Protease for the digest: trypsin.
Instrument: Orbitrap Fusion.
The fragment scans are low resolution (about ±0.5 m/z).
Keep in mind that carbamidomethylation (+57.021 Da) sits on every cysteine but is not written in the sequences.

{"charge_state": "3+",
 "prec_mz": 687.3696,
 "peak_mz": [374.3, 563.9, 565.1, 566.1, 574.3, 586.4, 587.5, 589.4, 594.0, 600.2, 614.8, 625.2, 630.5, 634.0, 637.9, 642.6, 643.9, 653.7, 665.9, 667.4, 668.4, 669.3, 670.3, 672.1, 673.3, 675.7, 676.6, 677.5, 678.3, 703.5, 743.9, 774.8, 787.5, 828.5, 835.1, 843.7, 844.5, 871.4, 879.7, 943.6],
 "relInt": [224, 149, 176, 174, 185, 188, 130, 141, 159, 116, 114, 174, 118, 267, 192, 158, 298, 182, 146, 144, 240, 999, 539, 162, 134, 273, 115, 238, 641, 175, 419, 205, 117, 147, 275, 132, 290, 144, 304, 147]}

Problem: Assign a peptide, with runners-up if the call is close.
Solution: IGAVHSVIFAGFSAESLAQR 99%

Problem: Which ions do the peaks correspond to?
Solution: 374.3 y3, 574.3 y5, 600.2 b12(2+), 642.6 y12(2+), 703.5 y6, 743.9 b15(2+), 787.5 b16(2+), 835.1 b17-H2O(2+), 879.7 b18(2+), 943.6 b19(2+)

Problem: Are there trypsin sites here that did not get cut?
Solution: Zero missed sites.

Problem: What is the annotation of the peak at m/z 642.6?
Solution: The signal at m/z 642.6 is annotated y12(2+): the last 12 residues (FAGFSAESLAQR), charge 2+.